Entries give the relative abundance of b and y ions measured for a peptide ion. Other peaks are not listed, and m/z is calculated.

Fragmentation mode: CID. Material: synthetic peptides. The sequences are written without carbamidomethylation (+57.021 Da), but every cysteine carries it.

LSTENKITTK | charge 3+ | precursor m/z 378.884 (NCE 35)
BEGIN PEAKS
{511.280, 999} y9^2
{467.764, 934} y8^2
{352.719, 138} y6^2
{201.123, 102} b2
{349.208, 40} y3
{417.240, 23} y7^2
{462.292, 18} y4
{431.214, 15} b4
{231.650, 11} y4^2
{673.352, 11} b6
{337.179, 8} b6^2
{393.721, 6} b7^2
{704.430, 5} y6
{444.245, 5} b8^2
{248.160, 3} y2
{147.113, 3} y1
{833.473, 2} y7
{786.436, 1} b7
{302.171, 1} b3
{590.387, 1} y5
{887.483, 1} b8
{545.257, 1} b5
{175.108, 1} y3^2
END PEAKS

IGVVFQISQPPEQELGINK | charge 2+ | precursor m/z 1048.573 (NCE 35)
BEGIN PEAKS
{1124.595, 999} y10
{972.551, 448} b9
{1339.685, 129} y12
{757.461, 57} b7
{1452.769, 42} y13
{1252.653, 41} y11
{644.377, 36} b6
{1027.542, 32} y9
{1835.990, 27} b17
{844.493, 22} b8
{1665.885, 22} b15
{864.452, 21} y15^2
{1580.828, 19} y14
{431.261, 17} y4
{673.388, 16} y6
{1423.758, 12} b13
{801.446, 12} y7
{1552.801, 12} b14
{544.345, 11} y5
{1727.896, 9} y15
{913.986, 9} y16^2
{516.318, 8} b5
{1069.604, 7} b10
{1950.033, 6} b18
{374.240, 5} y3
{369.250, 5} b4
{626.830, 4} y11^2
{1295.699, 4} b12
{1722.906, 4} b16
{562.801, 4} y10^2
{726.888, 3} y13^2
{670.346, 3} y12^2
{514.275, 2} y9^2
{930.489, 2} y8
{963.520, 1} y17^2
END PEAKS

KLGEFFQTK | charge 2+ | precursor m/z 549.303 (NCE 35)
BEGIN PEAKS
{856.420, 999} y7
{969.504, 797} y8
{670.356, 263} y5
{951.493, 150} b8
{850.446, 134} b7
{523.287, 118} y4
{248.160, 76} y2
{242.186, 73} b2
{722.387, 64} b6
{428.250, 60} b4
{799.398, 53} y6
{376.219, 38} y3
{575.319, 37} b5
{485.256, 16} y8^2
{476.250, 14} b8^2
{400.203, 11} y6^2
{299.208, 8} b3
{361.697, 2} b6^2
{335.682, 1} y5^2
END PEAKS

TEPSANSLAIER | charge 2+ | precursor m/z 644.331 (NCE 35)
BEGIN PEAKS
{529.285, 999} y10^2
{1057.564, 120} y10
{231.098, 20} b2
{802.442, 15} y7
{488.283, 14} y4
{601.367, 12} y5
{688.399, 10} y6
{304.162, 8} y2
{984.500, 7} b10
{417.246, 6} y3
{800.378, 6} b8
{600.262, 6} b6
{871.416, 6} b9
{873.479, 6} y8
{486.219, 6} b5
{593.807, 5} y11^2
{960.511, 4} y9
{1113.542, 4} b11
{687.294, 2} b7
{415.182, 2} b4
{328.150, 1} b3
{437.243, 1} y8^2
{401.725, 1} y7^2
END PEAKS

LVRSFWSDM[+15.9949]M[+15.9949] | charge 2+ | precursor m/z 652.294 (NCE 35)
BEGIN PEAKS
{789.441, 999} b6
{515.148, 541} y4
{603.361, 379} b5
{701.227, 319} y5
{1138.535, 312} b9
{991.500, 294} b8
{876.473, 270} b7
{369.261, 213} b3
{935.327, 210} y7
{313.089, 194} y2
{428.116, 138} y3
{1091.428, 130} y8
{569.771, 98} b9^2
{848.295, 53} y6
{456.293, 53} b4
{546.218, 39} y8^2
{213.160, 25} b2
{496.253, 15} b8^2
{395.224, 8} b6^2
{1190.497, 2} y9
{302.184, 1} b5^2
END PEAKS

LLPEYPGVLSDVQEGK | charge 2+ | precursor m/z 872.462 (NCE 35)
BEGIN PEAKS
{759.378, 999} y14^2
{1128.589, 235} y11
{616.334, 57} b5
{1291.653, 29} y12
{762.363, 24} y7
{646.330, 22} y12^2
{1517.748, 19} y14
{815.920, 15} y15^2
{982.561, 12} b9
{560.304, 10} y5
{1031.537, 9} y10
{675.331, 8} y6
{1283.688, 7} b12
{713.387, 7} b6
{1069.593, 6} b10
{974.515, 6} y9
{1540.789, 5} b14
{1411.747, 5} b13
{875.447, 5} y8
{770.408, 4} b7
{1184.620, 4} b11
{453.271, 3} b4
{333.177, 3} y3
{461.235, 3} y4
{1420.695, 3} y13
{1597.811, 2} b15
{564.798, 2} y11^2
{324.228, 1} b3
{516.272, 1} y10^2
{438.227, 1} y8^2
END PEAKS

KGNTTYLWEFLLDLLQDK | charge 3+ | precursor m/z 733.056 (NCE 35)
BEGIN PEAKS
{677.346, 999} b11^2
{710.380, 713} y11^2
{904.485, 704} b15^2
{844.477, 683} y7
{503.282, 571} y4
{848.453, 552} y13^2
{968.514, 469} b16^2
{791.401, 467} b13^2
{390.198, 460} y3
{847.943, 456} b14^2
{616.366, 391} y5
{665.325, 367} b6
{617.340, 265} y10^2
{778.409, 233} b7
{262.140, 210} y2
{957.562, 205} y8
{949.501, 179} y15^2
{547.269, 174} b9^2
{401.214, 150} b4
{1026.028, 139} b17^2
{502.262, 137} b5
{964.489, 126} b8
{1104.630, 118} y9
{366.200, 107} y6^2
{1093.531, 104} b9
{389.708, 100} b7^2
{1240.600, 98} b10
{479.284, 91} y8^2
{1006.522, 90} y16^2
{300.167, 74} b3
{1353.684, 71} b11
{766.922, 57} y12^2
{1233.672, 39} y10
{333.166, 36} b6^2
{252.145, 26} y4^2
{1419.752, 5} y11
{733.888, 4} b12^2
{1532.836, 4} y12
{1466.768, 3} b12
END PEAKS

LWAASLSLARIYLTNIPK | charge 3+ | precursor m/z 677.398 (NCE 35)
BEGIN PEAKS
{866.012, 999} y16^2
{830.493, 228} y15^2
{794.975, 154} y14^2
{300.171, 104} b2
{694.917, 74} y12^2
{642.361, 61} b6
{651.401, 60} y11^2
{535.311, 60} b10^2
{751.459, 54} y13^2
{594.859, 43} y10^2
{848.488, 41} y7
{959.051, 32} y17^2
{559.340, 32} y9^2
{837.472, 31} b15^2
{371.208, 31} b3
{591.853, 30} b11^2
{572.340, 30} y5
{894.014, 28} b16^2
{780.451, 26} b14^2
{529.277, 25} b5
{442.245, 24} b4
{685.424, 23} y6
{842.477, 22} b8
{961.572, 17} y8
{729.393, 17} b7
{942.541, 16} b17^2
{471.293, 12} y4
{244.166, 11} y2
{913.514, 9} b9
{1069.615, 9} b10
{357.250, 8} y3
{481.289, 6} y8^2
{343.216, 4} y6^2
{1182.699, 3} b11
{236.150, 2} y4^2
{1188.710, 1} y10
{1345.763, 1} b12
{1301.794, 1} y11
{673.385, 1} b12^2
{1673.937, 1} b15
{1559.894, 1} b14
{1588.942, 1} y14
END PEAKS

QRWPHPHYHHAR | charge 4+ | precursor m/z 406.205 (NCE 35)
BEGIN PEAKS
{459.228, 999} y7^2
{459.555, 999} b10^3
{192.111, 457} y3^2
{306.488, 435} y7^3
{383.215, 373} y3
{246.156, 257} y2
{353.183, 235} b5^2
{620.300, 231} b9^2
{384.525, 142} y9^3
{342.172, 133} y5^2
{471.246, 125} b3
{683.337, 122} y5
{705.358, 111} b5
{520.274, 108} y4
{410.702, 102} y6^2
{470.238, 99} b7^2
{260.641, 90} y4^2
{551.770, 77} b8^2
{175.119, 62} y1
{498.585, 61} y11^3
{483.234, 53} b11^3
{368.182, 51} b8^3
{285.167, 43} b2
{268.142, 43} b6^3
{352.174, 41} y8^3
{527.758, 37} y8^2
{236.127, 32} b3^2
{274.137, 31} y6^3
{313.828, 26} b7^3
{401.709, 23} b6^2
{576.284, 23} y9^2
{284.653, 21} b4^2
{228.451, 20} y5^3
{568.299, 14} b4
{413.869, 11} b9^3
{820.396, 8} y6
{1102.533, 3} b8
{917.449, 3} y7
{174.096, 3} y4^3
{724.348, 3} b11^2
{939.470, 2} b7
{143.087, 1} b2^2
{128.410, 1} y3^3
{802.411, 1} b6
END PEAKS